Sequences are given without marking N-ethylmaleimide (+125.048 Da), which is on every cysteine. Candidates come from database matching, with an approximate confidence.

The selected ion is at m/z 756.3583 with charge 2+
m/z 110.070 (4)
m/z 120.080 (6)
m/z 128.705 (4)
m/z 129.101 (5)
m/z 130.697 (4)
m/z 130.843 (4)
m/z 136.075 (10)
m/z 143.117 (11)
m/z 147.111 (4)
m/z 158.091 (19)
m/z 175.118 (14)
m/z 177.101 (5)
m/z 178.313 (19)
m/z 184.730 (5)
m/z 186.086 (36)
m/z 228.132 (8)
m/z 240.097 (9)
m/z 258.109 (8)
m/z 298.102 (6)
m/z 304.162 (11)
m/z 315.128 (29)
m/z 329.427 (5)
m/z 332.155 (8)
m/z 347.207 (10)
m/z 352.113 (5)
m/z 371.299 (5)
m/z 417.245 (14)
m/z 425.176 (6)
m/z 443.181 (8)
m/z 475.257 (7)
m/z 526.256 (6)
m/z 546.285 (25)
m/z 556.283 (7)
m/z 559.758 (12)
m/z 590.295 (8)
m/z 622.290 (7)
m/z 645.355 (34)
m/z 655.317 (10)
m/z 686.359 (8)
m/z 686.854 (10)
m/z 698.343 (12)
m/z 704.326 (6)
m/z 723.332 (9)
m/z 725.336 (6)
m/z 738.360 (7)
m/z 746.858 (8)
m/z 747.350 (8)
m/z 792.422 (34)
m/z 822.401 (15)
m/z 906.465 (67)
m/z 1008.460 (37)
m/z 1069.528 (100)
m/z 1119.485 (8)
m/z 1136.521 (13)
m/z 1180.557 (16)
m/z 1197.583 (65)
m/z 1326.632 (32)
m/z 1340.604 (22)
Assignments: 175.118 y1; 304.162 y2; 417.245 y3; 546.285 y4; 645.355 y5; 792.422 y6; 906.465 y7; 1069.528 y8; 1197.583 y9; 1326.632 y10; 186.086 b2; 315.128 b3; 443.181 b4; 526.256 y8-H2O(2+); 1180.557 y9-NH3; 590.295 y9-H2O(2+); 298.102 b3-NH3; 425.176 b4-H2O; 158.091 a2; 747.350 precursor-H2O(2+); 240.097 internal EQ-H2O; 258.109 internal EQ; 120.080 immonium F; 136.075 immonium Y
Rank 1: NAEQYNFVEIER (very high)
Monoisotopic mass: 1510.7052 Da
Error: -2.1 ppm
Cleavages seen: 10 of 11
Measured neutral mass: 1510.702 Da

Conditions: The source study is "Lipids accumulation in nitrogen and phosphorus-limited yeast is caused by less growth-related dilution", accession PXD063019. Species listed for the study: Yarrowia lipolytica and Rhodotorula toruloides. Protein digestion was performed with trypsin. MS2 fragmentation method: HCD.